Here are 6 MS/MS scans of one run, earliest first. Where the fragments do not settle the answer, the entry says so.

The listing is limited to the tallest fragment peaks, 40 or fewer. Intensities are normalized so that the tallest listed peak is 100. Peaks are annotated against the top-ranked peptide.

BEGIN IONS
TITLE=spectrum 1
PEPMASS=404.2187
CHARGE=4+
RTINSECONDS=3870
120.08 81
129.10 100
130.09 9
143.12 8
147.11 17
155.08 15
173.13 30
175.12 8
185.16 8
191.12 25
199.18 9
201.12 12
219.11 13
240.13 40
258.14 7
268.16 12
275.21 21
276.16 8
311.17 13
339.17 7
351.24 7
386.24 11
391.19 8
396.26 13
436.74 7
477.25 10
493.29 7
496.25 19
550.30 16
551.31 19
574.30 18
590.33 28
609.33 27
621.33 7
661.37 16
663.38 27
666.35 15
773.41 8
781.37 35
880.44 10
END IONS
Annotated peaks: [(147.11, "y1"), (275.21, "y2"), (551.31, "y4"), (276.16, "y4^2"), (666.35, "y5"), (781.37, "y6"), (391.19, "y6^2"), (880.44, "y7"), (574.30, "y10^2"), (339.17, "b4"), (621.33, "b7"), (311.17, "b7^2"), (129.10, "y1-H2O"), (130.09, "y1-NH3"), (386.24, "y3-H2O"), (240.13, "a3"), (155.08, "int PG"), (258.14, "int EK"), (268.16, "int PGL"), (396.26, "int VAKP"), (120.08, "imm(F)")]
Peptide call: AN(-17.03)VAKPGLVDDFEKK
How sure: 0.70
Precursor neutral mass: 1612.846 Da

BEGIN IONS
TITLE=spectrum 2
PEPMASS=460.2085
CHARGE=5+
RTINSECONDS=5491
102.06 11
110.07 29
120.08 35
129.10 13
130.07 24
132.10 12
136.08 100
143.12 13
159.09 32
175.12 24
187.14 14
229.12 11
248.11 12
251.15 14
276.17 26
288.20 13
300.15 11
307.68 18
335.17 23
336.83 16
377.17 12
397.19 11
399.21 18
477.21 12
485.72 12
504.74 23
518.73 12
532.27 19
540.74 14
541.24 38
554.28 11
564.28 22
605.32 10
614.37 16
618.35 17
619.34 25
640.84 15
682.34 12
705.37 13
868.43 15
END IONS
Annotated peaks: [(175.12, "y1"), (288.20, "y2"), (532.27, "y4"), (335.17, "y5^2"), (485.72, "y7^2"), (377.17, "b6^2"), (518.73, "b8^2"), (477.21, "y7-NH3^2"), (540.74, "y8-H2O^2"), (541.24, "y8-NH3^2"), (102.06, "imm(E)"), (110.07, "imm(H)"), (136.08, "imm(Y)"), (159.09, "imm(W)")]
Peptide call: SQHERDPWYQWDHS(+27.99)ELR
How sure: 0.40
Precursor neutral mass: 2296.006 Da

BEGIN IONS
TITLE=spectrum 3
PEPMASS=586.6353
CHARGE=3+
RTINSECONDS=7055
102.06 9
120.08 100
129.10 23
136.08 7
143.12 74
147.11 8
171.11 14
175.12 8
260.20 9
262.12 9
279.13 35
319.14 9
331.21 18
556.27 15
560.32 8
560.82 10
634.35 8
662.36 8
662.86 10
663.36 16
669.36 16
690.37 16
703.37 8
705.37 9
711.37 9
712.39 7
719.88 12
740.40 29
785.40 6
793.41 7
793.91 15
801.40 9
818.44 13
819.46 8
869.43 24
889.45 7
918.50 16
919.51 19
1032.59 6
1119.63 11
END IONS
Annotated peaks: [(147.11, "y1"), (260.20, "y2"), (690.37, "y6"), (556.27, "b4"), (669.36, "b5"), (740.40, "b6"), (869.43, "b7"), (129.10, "y1-H2O"), (801.40, "y7-NH3"), (102.06, "imm(E)")]
Peptide call: (+27.99)-IERELAEAQDDSILK
How sure: 0.80
Precursor neutral mass: 1756.884 Da

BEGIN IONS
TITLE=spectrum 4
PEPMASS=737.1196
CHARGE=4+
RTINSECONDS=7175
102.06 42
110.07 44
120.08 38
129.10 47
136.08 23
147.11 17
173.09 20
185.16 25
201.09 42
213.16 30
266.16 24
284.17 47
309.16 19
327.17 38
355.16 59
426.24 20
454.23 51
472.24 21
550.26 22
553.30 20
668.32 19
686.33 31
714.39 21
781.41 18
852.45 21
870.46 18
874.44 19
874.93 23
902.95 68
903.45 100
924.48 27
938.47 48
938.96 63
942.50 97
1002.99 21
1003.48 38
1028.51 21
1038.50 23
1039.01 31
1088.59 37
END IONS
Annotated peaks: [(147.11, "y1"), (284.17, "y2"), (942.50, "y8"), (874.44, "y15^2"), (902.95, "y16^2"), (938.47, "y17^2"), (1002.99, "y18^2"), (1038.50, "y19^2"), (472.24, "b5"), (686.33, "b7"), (870.46, "b9"), (129.10, "y1-H2O"), (266.16, "y2-H2O"), (355.16, "b4-H2O"), (454.23, "b5-H2O"), (553.30, "b6-H2O"), (668.32, "b7-H2O"), (781.41, "b8-H2O"), (852.45, "b9-H2O"), (102.06, "a1"), (173.09, "int AE-CO"), (201.09, "int AE"), (110.07, "imm(H)"), (120.08, "imm(F)"), (136.08, "imm(Y)"), (874.93, "y15^2 M+1"), (903.45, "y16^2 M+1"), (938.96, "y17^2 M+1"), (1003.48, "y18^2 M+1"), (1039.01, "y19^2 M+1")]
Peptide call: EGSVVVDLAAEAGGNFET(+27.99)TKPGELYVHK
How sure: 0.15
Other possibilities: EGSVVVDLAAEAGGNFETT(+27.99)KPGELYVHK 0.15
Precursor neutral mass: 2944.449 Da

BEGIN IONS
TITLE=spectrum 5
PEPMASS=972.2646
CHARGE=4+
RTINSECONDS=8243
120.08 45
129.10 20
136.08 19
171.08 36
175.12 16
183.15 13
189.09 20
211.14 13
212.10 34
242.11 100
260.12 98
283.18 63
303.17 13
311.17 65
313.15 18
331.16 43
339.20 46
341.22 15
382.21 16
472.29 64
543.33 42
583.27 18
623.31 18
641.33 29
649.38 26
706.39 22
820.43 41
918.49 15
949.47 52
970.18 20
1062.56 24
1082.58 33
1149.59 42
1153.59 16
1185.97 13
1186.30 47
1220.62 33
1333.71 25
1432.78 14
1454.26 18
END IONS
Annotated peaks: [(175.12, "y1"), (472.29, "y4"), (543.33, "y5"), (706.39, "y6"), (820.43, "y7"), (949.47, "y8"), (1062.56, "y9"), (1149.59, "y10"), (1220.62, "y11"), (1333.71, "y12"), (1432.78, "y13"), (1454.26, "y26^2"), (1082.58, "y29^3"), (1185.97, "y33^3"), (189.09, "b2"), (260.12, "b3"), (331.16, "b4"), (641.33, "b8"), (171.08, "b2-H2O"), (242.11, "b3-H2O"), (313.15, "b4-H2O"), (623.31, "b8-H2O"), (303.17, "a4"), (183.15, "int PL-CO"), (211.14, "int PL"), (212.10, "int PN"), (311.17, "int PGGV"), (339.20, "int PLQ"), (382.21, "int LPNG"), (120.08, "imm(F)"), (136.08, "imm(Y)"), (1186.30, "y33^3 M+1")]
Peptide call: TSAAPGGVPLQPQDLEFTKLPNGLVIASLENYAPLSR, carrying a sodium ion in place of a proton (+21.982 Da) at an undetermined site
How sure: 0.40
Precursor neutral mass: 3885.029 Da

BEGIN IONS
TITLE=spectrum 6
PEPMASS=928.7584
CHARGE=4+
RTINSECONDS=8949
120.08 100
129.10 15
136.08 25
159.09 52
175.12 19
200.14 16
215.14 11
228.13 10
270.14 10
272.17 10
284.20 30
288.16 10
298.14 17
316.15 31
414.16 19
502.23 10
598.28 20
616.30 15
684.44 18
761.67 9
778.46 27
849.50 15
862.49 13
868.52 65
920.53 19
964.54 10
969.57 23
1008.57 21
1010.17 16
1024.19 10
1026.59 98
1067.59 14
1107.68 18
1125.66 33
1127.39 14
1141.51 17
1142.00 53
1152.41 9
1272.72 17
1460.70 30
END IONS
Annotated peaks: [(175.12, "y1"), (868.52, "y8"), (969.57, "y9"), (1026.59, "y10"), (1125.66, "y11"), (1272.72, "y12"), (862.49, "y26^3"), (215.14, "b2"), (616.30, "b7"), (1008.57, "y10-H2O"), (598.28, "b7-H2O"), (270.14, "int TPA"), (284.20, "int LIG"), (298.14, "int PAE"), (120.08, "imm(F)")]
Peptide call: LTGADGTPPGFLLK(+57.02)ALIGMTAGATGAFVGTPAEVALIR
How sure: 0.30
Precursor neutral mass: 3711.004 Da

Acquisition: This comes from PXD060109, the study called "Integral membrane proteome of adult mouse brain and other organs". The sample material stems from Mus musculus. The digesting enzyme was trypsin.